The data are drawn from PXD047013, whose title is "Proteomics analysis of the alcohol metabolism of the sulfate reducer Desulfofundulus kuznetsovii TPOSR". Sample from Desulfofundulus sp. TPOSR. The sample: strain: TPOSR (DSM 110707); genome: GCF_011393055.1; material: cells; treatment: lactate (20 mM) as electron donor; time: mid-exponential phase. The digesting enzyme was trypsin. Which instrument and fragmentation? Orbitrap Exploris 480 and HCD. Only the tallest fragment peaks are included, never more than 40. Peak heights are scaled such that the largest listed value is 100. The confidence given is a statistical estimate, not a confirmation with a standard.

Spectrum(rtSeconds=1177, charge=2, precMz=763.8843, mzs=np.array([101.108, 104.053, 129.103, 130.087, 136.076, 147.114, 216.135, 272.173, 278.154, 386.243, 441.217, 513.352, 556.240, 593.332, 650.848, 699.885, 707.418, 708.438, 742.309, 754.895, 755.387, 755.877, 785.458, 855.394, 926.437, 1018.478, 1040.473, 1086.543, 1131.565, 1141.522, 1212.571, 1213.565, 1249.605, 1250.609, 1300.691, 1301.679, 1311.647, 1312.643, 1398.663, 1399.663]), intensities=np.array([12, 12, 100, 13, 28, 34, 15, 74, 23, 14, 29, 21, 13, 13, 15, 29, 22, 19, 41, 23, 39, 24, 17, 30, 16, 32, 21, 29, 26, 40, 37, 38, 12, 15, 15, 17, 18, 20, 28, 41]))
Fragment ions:
ion	m/z
y1	147.11
y2	278.15
y3	441.22
y4	556.24
y6	742.31
y7	855.39
y8	926.44
y9	1040.47
y10	1141.52
y11	1212.57
y12	1311.65
y13	1398.66
b2	216.14
b4	386.24
b8	785.46
b11	1086.54
b12	1249.61
y1-18	129.10
y1-17	130.09
a1	101.11
imm(M)	104.05
imm(Y)	136.08
y11 M+1	1213.57
b12 M+1	1250.61
y12 M+1	1312.64
y13 M+1	1399.66
Plausible peptides:
- KSVATNALGEDYMK	0.99
Modified residues: none
Calculated mass: 1525.7446 Da
Precursor mass error: +6.2 ppm
Explained intensity: 65%
Bonds covered: 12 of 13
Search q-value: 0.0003
Observed mass: 1525.754 Da
Specificity: one end was not made by the enzyme
Order taken from the database: G9-E10